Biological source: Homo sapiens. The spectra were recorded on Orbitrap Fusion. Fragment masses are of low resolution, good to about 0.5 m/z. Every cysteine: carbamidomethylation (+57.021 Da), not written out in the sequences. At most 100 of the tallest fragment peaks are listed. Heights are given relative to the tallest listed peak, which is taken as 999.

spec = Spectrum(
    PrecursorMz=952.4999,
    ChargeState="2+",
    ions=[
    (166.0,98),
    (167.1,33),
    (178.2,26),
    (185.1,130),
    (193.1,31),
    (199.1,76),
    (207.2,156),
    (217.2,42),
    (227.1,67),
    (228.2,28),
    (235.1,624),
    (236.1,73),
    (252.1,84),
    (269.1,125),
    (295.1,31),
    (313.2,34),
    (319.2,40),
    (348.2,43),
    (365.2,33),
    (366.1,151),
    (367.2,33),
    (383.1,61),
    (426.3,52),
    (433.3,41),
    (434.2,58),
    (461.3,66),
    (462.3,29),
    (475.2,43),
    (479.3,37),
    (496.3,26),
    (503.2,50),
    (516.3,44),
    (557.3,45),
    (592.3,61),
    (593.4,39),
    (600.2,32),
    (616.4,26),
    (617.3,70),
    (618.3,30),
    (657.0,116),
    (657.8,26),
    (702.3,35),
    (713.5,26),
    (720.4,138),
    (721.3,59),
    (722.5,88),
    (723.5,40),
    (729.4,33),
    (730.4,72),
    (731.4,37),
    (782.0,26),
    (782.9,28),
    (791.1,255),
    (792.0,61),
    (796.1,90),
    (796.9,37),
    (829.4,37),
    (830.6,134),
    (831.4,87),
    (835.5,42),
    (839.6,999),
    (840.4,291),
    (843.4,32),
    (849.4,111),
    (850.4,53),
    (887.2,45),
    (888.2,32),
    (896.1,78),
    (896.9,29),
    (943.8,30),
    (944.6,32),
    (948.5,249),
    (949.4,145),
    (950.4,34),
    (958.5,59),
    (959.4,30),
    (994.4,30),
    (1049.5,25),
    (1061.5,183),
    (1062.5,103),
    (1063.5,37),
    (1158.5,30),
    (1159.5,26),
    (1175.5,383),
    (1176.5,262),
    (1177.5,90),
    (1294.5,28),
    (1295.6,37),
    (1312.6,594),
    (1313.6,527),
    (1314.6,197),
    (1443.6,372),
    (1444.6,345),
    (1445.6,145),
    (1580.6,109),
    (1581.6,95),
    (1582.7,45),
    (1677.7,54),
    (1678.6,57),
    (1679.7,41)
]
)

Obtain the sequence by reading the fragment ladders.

A neutral mass of 1902.985 Da follows from the precursor at m/z 952.4999 with charge 2+.

The y-ion series, read from the C-terminus, with a start of 19.018 (water plus a proton):
y(n) 185.1: +166.1 = a gap of unknown composition
y(n) 313.2: +128.1 = K/Q
y(n) 426.3: +113.1 = L/I
y(n) 557.3: +131.0 = M
y(n) 720.4: +163.1 = Y
y(n) 849.4: +129.0 = E
y(n) 948.5: +99.1 = V
y(n) 1061.5: +113.0 = L/I
y(n) 1175.5: +114.0 = N
y(n) 1312.6: +137.1 = H
y(n) 1443.6: +131.0 = M
y(n) 1580.6: +137.0 = H
y(n) 1677.7: +97.1 = P
Spacing between the final y ion and MH+: 226.3 = possibly E + P, or L/I + L/I (order not shown)

Beginning at a proton (1.007), read the b ions from the N-terminus:
b2 227.1: +226.1 = possibly E + P, or L/I + L/I (order not shown)
b4 461.3: +234.2 = possibly A + Y, or F + S, or H + P, or M(+15.99) + S (order not shown)
b5 592.3: +131.0 = M
b6 729.4: +137.1 = H
b7 843.4: +114.0 = N

Result: <226.1>PHMHNLVEYML(K/Q)<166.1>, incomplete where a mass is shown. Each L may be isoleucine.

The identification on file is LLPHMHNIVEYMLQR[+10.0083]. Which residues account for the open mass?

LL weighs 226.168, for the gap of 226.1.
R[+10.0083] weighs 166.109, for the gap of 166.1.
Calculated mass 1902.984 Da; observed 1902.985 Da.

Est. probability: 99%
Fragment assignments: y1 185.1 | a2 199.1 | b2 227.1 | y2-H2O 295.1 | y2 313.2 | y3 426.3 | a4 433.3 | b4 461.3 | y4 557.3 | b5 592.3 | y10++ 657.0 | y5-H2O 702.3 | y5 720.4 | y5 isotope 721.3 | y11++ 722.5 | b6 729.4 | y12++ 791.1 | y13-H2O++ 830.6 | y13++ 839.6 | b7 843.4 | y6 849.4 | y6 isotope 850.4 | y7 948.5 | y7 isotope 949.4 | y8 1061.5 | y8 isotope 1062.5 | y9-NH3 1158.5 | y9-NH3 isotope 1159.5 | y9 1175.5 | y9 isotope 1176.5 | y10-H2O 1294.5 | y10-NH3 1295.6 | y10 1312.6 | y10 isotope 1313.6 | y11 1443.6 | y11 isotope 1444.6 | y12 1580.6 | y12 isotope 1581.6 | y13 1677.7 | y13 isotope 1678.6